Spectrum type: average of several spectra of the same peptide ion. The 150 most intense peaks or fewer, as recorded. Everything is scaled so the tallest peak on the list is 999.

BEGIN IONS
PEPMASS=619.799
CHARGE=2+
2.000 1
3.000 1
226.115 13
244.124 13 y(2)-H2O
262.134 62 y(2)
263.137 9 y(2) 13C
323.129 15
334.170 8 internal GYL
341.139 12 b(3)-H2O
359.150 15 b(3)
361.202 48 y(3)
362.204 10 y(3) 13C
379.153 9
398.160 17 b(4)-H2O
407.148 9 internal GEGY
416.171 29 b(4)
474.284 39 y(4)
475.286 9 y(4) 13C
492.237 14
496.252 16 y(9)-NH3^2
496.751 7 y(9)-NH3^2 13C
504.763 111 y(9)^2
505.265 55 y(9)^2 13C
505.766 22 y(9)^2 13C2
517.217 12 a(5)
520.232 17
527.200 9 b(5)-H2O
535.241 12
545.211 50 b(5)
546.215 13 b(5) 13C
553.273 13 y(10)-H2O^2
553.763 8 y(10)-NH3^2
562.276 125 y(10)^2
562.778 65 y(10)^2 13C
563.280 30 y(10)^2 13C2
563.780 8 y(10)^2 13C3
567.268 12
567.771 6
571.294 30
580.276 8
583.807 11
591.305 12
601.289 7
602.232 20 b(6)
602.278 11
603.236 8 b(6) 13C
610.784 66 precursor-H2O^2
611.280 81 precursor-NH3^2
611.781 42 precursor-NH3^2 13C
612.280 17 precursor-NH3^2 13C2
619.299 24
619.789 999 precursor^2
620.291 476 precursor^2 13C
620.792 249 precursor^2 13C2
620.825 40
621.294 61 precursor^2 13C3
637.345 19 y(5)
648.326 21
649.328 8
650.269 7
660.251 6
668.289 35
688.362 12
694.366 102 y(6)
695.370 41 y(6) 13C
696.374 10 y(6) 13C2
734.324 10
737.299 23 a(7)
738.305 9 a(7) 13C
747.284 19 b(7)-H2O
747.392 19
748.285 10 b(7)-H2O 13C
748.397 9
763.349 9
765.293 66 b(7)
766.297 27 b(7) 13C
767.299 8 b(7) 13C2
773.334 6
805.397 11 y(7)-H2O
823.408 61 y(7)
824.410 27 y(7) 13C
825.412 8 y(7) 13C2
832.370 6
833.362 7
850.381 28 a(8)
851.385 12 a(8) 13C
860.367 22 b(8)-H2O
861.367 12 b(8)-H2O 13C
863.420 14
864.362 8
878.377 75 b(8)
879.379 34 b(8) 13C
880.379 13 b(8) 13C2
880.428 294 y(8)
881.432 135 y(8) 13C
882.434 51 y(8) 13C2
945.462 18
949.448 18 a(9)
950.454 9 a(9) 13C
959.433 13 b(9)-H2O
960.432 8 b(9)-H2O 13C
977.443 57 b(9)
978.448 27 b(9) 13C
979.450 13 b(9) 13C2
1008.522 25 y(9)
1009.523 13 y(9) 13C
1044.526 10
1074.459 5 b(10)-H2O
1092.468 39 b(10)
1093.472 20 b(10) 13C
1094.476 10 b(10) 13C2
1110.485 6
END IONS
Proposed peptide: DDKGEGYLVDK, 0.99
Modified residues: none; Matched intensity: 90%; Bonds covered: 10 of 10; Residues whose order the peaks leave open: none

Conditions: The sample was obtained from Zea mays. Peptide fragmentation: CID.